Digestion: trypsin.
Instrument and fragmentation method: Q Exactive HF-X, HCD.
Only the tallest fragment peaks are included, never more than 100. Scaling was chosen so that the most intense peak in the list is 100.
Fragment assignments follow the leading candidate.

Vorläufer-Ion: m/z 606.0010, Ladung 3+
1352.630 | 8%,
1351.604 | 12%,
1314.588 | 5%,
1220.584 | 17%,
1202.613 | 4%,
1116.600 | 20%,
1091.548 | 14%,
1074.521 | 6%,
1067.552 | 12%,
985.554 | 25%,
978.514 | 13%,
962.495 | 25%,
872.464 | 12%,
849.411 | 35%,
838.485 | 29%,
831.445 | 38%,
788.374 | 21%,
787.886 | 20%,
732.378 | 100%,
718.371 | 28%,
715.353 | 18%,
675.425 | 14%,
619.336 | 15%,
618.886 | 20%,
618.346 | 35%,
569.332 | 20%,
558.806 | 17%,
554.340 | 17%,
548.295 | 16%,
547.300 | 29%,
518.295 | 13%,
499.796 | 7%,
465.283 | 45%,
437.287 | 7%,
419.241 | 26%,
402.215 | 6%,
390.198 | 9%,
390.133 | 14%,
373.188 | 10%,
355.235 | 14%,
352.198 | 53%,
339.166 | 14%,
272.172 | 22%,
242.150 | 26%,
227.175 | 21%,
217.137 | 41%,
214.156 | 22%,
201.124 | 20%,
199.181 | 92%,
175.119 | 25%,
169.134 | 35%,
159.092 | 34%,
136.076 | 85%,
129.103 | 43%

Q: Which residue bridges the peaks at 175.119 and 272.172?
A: The peaks are 97.053 apart, matching proline (P) with residue mass 97.053.

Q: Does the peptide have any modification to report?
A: Modifications to report: none.

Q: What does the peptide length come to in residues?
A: Length: 15 residues.

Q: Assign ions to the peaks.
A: 136.076 immonium Y; 175.119 y1; 272.172 y2; 352.198 b3; 373.188 internal QFP; 402.215 y3-17; 419.241 y3; 437.287 a4; 465.283 b4; 547.300 y4; 675.425 b6; 715.353 y6-17; 732.378 y6; 831.445 y7; 838.485 b7; 978.514 y8; 985.554 b8

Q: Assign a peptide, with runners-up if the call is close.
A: ITHIPLYFVNAQFPR
Est. probability: 99%
Alternative assignments: none found
Apparently also in the isolation window: LIQLMEEIMAEKENK/3 at m/z 606.98, with 227.175 b2; 355.235 b3; 390.198 y3; 518.295 y4; 718.371 y6; 849.411 y7; 962.495 y8; 1091.548 y9; 1220.584 y10